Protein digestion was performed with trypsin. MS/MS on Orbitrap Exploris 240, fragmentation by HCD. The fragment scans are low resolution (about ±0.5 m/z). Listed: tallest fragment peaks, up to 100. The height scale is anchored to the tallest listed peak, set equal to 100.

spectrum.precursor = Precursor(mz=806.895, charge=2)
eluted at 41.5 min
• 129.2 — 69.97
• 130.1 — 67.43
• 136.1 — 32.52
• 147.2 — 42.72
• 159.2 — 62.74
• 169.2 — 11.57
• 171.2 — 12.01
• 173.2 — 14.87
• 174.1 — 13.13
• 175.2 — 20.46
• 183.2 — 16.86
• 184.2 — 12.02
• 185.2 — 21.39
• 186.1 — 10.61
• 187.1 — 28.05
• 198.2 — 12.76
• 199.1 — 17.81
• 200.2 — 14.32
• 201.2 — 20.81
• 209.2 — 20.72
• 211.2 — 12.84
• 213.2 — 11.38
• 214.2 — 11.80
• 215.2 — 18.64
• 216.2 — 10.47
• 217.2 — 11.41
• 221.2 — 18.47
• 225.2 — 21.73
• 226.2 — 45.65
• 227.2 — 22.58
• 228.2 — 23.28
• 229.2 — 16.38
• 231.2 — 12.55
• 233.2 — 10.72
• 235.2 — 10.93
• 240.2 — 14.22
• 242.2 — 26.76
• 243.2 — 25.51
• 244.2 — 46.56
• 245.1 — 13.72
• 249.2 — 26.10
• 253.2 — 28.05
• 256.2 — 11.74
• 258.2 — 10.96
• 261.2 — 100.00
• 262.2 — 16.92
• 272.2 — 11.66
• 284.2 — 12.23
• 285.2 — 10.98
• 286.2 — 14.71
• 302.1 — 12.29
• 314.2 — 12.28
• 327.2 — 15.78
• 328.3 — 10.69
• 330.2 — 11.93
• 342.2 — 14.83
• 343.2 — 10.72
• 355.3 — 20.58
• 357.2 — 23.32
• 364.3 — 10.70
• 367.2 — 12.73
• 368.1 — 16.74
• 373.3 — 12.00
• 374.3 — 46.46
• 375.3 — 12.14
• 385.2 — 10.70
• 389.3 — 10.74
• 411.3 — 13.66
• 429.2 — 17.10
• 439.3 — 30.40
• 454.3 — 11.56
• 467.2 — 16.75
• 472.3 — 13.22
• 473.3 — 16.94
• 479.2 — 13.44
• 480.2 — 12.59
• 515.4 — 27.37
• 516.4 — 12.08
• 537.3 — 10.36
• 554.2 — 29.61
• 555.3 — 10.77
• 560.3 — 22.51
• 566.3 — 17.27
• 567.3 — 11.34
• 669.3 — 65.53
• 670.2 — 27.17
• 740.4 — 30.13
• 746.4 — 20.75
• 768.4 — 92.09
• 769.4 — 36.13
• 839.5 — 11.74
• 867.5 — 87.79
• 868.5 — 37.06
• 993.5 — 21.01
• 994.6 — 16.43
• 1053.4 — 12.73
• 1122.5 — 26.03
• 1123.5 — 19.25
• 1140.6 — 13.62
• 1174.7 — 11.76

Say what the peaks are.
147.2	y1 +K
261.2	y2 +N
374.3	y3 +I
473.3	y4 +V
560.3	y5 +S
746.4	y6 +W
1174.7	y10
174.1	b1 +[Acetyl]-M
302.1	b2 +Q
439.3	b3 +H
554.2	b4 +D
669.3	b5 +D
768.4	b6 +V
867.5	b7 +V
1053.4	b8 +W
1140.6	b9 +S
129.2	y1-H2O
244.2	y2-NH3
357.2	y3-NH3
284.2	b2-H2O
537.3	b4-NH3
1122.5	b9-H2O
411.3	a3
159.2	immonium W
375.3	y3 isotope
555.3	b4 isotope
670.2	b5 isotope
769.4	b6 isotope
868.5	b7 isotope

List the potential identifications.
#1 [Acetyl]-MQHDDVVWSVINK, 0.99

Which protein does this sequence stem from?
Protein MAK16 homolog (551383, A0A7M7TFU2), residues 1 to 13.

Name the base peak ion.
m/z 261.2 is y2: the last 2 residues (NK), charge 1+.